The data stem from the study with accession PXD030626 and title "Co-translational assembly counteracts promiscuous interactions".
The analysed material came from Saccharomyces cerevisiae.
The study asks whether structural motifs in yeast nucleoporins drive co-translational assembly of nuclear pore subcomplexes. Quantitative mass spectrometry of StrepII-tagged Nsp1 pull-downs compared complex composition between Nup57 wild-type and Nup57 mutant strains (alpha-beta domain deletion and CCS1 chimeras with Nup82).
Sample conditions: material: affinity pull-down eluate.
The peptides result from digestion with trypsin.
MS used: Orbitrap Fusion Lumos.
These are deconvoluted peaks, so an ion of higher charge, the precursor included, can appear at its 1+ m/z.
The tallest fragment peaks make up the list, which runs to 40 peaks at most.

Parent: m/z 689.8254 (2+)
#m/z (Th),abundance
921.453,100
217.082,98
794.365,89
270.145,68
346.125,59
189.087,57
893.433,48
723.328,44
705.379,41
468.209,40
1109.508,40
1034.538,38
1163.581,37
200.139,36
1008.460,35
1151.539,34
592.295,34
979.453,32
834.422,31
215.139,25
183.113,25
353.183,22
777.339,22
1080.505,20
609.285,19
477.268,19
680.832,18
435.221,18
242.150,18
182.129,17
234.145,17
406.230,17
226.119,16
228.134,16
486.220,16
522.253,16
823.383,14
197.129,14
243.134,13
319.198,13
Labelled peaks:
| m/z | ion |
|---|---|
| 234.145 | y2+ |
| 242.150 | a2+ |
| 270.145 | b2+ |
| 353.183 | b3-H2O+ |
| 435.221 | y4+ |
| 468.209 | b4-H2O+ |
| 486.220 | b4+ |
| 522.253 | y5+ |
| 609.285 | y6+ |
| 723.328 | y7+ |
| 777.339 | y8-NH3+ |
| 794.365 | y8+ |
| 893.433 | y9+ |
| 1008.460 | y10+ |
| 1109.508 | y11+ |
Peptide matches: {"[+27.9949]-LQTDVANSSSNSK": "90%"}
Mods: formylation on the N-terminus | Chemical formula: C54H91N17O25 | Calculated mass: 1377.6372 Da | Mass error: -0.7 ppm | Bonds covered: 9 of 12 | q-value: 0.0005 | Protein match: DNA-directed RNA polymerase I subunit RPA190 (RPA190, P10964) | Precursor neutral mass: 1377.636 Da | Order not shown by the fragments: L1-Q2, S10-N11, S12-K13